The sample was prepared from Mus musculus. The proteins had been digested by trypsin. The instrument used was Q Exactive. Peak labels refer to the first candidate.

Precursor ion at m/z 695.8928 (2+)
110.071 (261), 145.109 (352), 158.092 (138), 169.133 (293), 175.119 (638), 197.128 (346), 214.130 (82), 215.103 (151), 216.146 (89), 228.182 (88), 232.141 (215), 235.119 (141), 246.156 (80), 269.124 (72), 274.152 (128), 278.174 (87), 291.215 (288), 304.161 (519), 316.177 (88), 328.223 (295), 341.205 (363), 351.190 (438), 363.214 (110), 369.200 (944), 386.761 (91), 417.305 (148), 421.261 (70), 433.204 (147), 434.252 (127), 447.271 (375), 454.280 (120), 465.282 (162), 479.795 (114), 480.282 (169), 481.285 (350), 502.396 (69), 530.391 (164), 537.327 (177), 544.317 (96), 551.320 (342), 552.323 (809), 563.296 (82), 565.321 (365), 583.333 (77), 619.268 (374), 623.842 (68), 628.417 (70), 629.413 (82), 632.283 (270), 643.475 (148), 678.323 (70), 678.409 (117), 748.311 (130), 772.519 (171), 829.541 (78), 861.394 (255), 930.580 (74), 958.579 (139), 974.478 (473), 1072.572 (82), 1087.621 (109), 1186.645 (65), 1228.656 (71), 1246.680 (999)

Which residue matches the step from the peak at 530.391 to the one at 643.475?
That is a gap of 113.084, so it matches leucine or isoleucine (L/I) (residue mass 113.084).

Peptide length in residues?
A total of 9 residues.

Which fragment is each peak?
mz,ion
175.119,y1+ +R
304.161,y2+ +E
433.204,y3+ +E
619.268,y5+ +GE
748.311,y6+ +E
861.394,y7+ +L
974.478,y8+ +L
417.305,b1+ +[+144.1021]-K[+144.1021]
530.391,b2+ +L
643.475,b3+ +L
772.519,b4+ +E
386.761,b4++
829.541,b5+ +G
958.579,b6+ +E
479.795,b6++
1087.621,b7+ +E
544.317,b7++
158.092,y1-NH3+
502.396,a2+
930.580,a6+
145.109,tag ion

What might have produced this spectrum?
[+144.1021]-K[+144.1021]LLEGEEER
Est. probability: 0.99

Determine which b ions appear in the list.
b1, b2, b3, b4, b5, b6 and b7.

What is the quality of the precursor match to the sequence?
Error +0.2 ppm vs. calculated m/z 695.8926.